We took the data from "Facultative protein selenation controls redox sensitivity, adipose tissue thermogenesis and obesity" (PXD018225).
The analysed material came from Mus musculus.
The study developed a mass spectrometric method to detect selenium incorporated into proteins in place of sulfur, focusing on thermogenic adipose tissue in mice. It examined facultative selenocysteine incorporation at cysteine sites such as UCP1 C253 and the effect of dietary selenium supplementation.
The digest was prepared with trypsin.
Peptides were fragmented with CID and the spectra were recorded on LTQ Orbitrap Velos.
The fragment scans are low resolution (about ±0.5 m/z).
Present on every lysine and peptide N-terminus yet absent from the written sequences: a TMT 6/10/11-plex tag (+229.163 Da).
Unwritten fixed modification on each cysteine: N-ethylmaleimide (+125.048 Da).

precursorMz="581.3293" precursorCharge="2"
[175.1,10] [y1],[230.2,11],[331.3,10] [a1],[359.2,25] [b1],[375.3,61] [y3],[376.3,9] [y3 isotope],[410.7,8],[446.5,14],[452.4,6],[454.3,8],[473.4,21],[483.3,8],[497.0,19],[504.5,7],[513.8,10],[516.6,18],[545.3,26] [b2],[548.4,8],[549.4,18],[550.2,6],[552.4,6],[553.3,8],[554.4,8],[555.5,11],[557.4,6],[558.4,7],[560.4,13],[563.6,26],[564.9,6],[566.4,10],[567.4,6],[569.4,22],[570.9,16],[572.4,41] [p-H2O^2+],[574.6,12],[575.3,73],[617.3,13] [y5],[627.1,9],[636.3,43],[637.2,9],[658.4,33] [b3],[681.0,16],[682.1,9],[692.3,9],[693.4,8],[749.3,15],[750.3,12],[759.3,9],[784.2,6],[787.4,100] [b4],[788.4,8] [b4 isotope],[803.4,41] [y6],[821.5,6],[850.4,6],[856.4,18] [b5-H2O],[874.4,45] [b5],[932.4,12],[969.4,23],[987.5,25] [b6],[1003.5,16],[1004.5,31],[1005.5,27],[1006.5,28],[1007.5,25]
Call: EWLESLR, 50%; else EWLESIR, 50%
The sequence fits with Ile and with Leu.
Measured neutral mass: 1160.644 Da